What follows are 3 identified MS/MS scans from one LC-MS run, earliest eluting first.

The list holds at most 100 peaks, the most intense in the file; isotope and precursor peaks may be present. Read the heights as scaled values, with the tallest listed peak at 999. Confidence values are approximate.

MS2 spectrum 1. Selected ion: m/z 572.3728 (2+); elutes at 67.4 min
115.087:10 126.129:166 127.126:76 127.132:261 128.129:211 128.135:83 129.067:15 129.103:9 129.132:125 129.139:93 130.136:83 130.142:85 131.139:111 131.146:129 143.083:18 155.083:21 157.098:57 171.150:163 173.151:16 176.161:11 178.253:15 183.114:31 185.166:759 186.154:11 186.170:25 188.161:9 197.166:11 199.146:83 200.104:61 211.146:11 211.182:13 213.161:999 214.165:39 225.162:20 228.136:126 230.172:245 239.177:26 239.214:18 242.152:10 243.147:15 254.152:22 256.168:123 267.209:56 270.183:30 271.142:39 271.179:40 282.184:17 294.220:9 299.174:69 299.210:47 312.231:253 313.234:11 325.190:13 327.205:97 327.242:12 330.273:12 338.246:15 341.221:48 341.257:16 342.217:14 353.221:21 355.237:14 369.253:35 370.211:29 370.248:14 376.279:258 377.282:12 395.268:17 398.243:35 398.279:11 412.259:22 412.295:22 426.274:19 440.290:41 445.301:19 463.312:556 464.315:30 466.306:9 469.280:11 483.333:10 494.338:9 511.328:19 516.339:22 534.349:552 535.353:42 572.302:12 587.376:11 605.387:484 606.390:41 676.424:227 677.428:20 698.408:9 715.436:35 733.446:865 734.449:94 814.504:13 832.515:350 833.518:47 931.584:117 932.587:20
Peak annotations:
  376.279 y1 +K[TMT6plex]
  463.312 y2 +S
  534.349 y3 +A
  605.387 y4 +A
  676.424 y5 +A
  733.446 y6 +G
  832.515 y7 +V
  931.584 y8 +V
  213.161 b2 +VI
  312.231 b3 +V
  445.301 y2-18
  516.339 y3-18
  587.376 y4-18
  715.436 y6-18
  814.504 y7-18
  294.220 b3-18
  185.166 a2
  115.087 int. AA-28
  129.067 int. GA
  129.103 int. VG-28
  143.083 int. AA
  157.098 int. VG
  171.150 int. VV-28
  199.146 int. VV
  200.104 int. GAA
  228.136 int. VGA
  256.168 int. VVG
  271.142 int. GAAA
  299.174 int. VGAA
  327.205 int. VVGA
  369.253 int. IVVG
  230.172 tag ion
  126.129 tag reporter
  127.126 tag reporter
  127.132 tag reporter
  128.129 tag reporter
  128.135 tag reporter
  129.132 tag reporter
  129.139 tag reporter
  130.136 tag reporter
  130.142 tag reporter
  131.139 tag reporter
  131.146 tag reporter
  186.170 a2 M+1
  214.165 b2 M+1
  313.234 b3 M+1
  377.282 y1 M+1
  464.315 y2 M+1
  535.353 y3 M+1
  606.390 y4 M+1
  677.428 y5 M+1
  734.449 y6 M+1
  833.518 y7 M+1
  932.587 y8 M+1
First choice: VIVVGAAASK[TMT6plex] (confident, 99%)
Share of listed intensity explained: 90%

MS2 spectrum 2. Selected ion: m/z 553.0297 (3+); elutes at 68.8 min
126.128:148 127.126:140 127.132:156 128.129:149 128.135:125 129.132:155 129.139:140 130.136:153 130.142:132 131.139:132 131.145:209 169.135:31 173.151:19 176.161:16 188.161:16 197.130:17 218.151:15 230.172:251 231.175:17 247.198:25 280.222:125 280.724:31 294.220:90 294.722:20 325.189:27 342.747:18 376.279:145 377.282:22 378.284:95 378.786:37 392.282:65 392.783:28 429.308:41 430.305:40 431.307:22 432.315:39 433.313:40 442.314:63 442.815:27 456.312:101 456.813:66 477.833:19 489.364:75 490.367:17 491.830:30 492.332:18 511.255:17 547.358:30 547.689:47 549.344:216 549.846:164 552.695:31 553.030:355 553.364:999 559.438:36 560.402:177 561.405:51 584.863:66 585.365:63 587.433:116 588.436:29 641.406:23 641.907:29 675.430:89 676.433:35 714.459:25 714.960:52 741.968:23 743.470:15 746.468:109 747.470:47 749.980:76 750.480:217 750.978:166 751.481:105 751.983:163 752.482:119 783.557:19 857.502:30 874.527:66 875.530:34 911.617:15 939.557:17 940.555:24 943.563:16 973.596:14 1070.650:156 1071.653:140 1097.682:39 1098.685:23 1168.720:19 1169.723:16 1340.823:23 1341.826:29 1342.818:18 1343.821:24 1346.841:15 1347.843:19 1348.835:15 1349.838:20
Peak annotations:
  376.279 y1 +K[TMT6plex]
  489.364 y2 +L
  560.402 y3 +A
  675.430 y4 +D
  746.468 y5 +A
  874.527 y6 +Q
  973.596 y7 +V
  1070.650 y8 +P
  587.433 b1 +[TMT6plex]-K[TMT6plex]
  294.220 b1^2
  342.747 b2^2 +P
  783.557 b3 +V
  392.282 b3^2
  911.617 b4 +Q
  456.312 b4^2
  491.830 b5^2 +A
  1097.682 b6 +D
  549.344 b6^2
  1168.720 b7 +A
  584.863 b7^2
  641.406 b8^2 +L
  857.502 y6-17
  559.438 a1
  547.358 parent-17^3
  553.030 parent^3
  169.135 int. PV-28
  197.130 int. PV
  325.189 int. PVQ
  511.255 int. PVQAD
  230.172 tag ion
  126.128 tag reporter
  127.126 tag reporter
  127.132 tag reporter
  128.129 tag reporter
  128.135 tag reporter
  129.132 tag reporter
  129.139 tag reporter
  130.136 tag reporter
  130.142 tag reporter
  131.139 tag reporter
  131.145 tag reporter
  231.175 tag ion M+1
  294.722 b1^2 M+1
  377.282 y1 M+1
  392.783 b3^2 M+1
  456.813 b4^2 M+1
  490.367 y2 M+1
  492.332 b5^2 M+1
  547.689 parent-17^3 M+1
  549.846 b6^2 M+1
  561.405 y3 M+1
  585.365 b7^2 M+1
  588.436 b1 M+1
  641.907 b8^2 M+1
  676.433 y4 M+1
  747.470 y5 M+1
  875.530 y6 M+1
  1071.653 y8 M+1
  1098.685 b6 M+1
  1169.723 b7 M+1
First choice: [TMT6plex]-K[TMT6plex]PVQADALK[TMT6plex] (confident, 99%)
Share of listed intensity explained: 63%

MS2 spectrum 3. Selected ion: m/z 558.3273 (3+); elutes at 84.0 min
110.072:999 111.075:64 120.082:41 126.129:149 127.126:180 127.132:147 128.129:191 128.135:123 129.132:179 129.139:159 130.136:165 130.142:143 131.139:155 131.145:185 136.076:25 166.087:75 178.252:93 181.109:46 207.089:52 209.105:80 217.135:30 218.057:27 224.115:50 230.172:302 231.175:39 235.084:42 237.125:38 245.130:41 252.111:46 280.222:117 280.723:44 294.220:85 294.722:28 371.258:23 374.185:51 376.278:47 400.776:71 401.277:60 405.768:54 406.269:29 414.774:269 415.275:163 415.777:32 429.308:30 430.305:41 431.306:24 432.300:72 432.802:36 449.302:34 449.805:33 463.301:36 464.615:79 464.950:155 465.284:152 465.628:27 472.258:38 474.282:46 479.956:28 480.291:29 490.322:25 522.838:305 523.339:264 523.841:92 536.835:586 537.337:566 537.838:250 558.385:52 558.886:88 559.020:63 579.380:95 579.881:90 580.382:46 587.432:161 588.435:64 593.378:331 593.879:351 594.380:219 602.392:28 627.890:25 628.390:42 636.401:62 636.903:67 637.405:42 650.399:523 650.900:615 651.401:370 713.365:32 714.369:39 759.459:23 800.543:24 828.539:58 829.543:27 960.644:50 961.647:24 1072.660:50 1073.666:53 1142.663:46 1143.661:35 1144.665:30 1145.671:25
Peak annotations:
  166.087 y1 +F
  237.125 y2 +A
  374.185 y3 +H
  587.432 b1 +[TMT6plex]-K[TMT6plex]
  294.220 b1^2
  371.258 b3^2 +PG
  828.539 b4 +S
  414.774 b4^2
  463.301 b5^2 +P
  1072.660 b6 +F
  536.835 b6^2
  593.378 b7^2 +L
  650.399 b8^2 +N
  405.768 b4-18^2
  800.543 a4
  181.109 int. HA-28
  209.105 int. HA
  217.135 int. PF-28
  224.115 int. NH-28
  245.130 int. PF
  252.111 int. NH
  472.258 int. PFLN
  110.072 imm H
  120.082 imm F
  230.172 tag ion
  126.129 tag reporter
  127.126 tag reporter
  127.132 tag reporter
  128.129 tag reporter
  128.135 tag reporter
  129.132 tag reporter
  129.139 tag reporter
  130.136 tag reporter
  130.142 tag reporter
  131.139 tag reporter
  131.145 tag reporter
  111.075 imm H M+1
  231.175 tag ion M+1
  294.722 b1^2 M+1
  406.269 b4-18^2 M+1
  415.275 b4^2 M+1
  415.777 b4^2 M+2
  537.337 b6^2 M+1
  537.838 b6^2 M+2
  588.435 b1 M+1
  593.879 b7^2 M+1
  594.380 b7^2 M+2
  650.900 b8^2 M+1
  651.401 b8^2 M+2
  829.543 b4 M+1
  1073.666 b6 M+1
First choice: [TMT6plex]-K[TMT6plex]PGSPFLNHAF (confident, 99%)
Share of listed intensity explained: 74%

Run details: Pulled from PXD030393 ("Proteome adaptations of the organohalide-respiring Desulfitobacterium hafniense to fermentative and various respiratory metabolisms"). This one is from Desulfitobacterium hafniense DCB-2. The sample: strain: DCB-2; material: cells; extract: OFF-Gel peptide fraction; fraction: 11. The proteins had been digested by trypsin. Tandem mass spectra were obtained on Orbitrap Fusion Lumos by means of HCD fragmentation.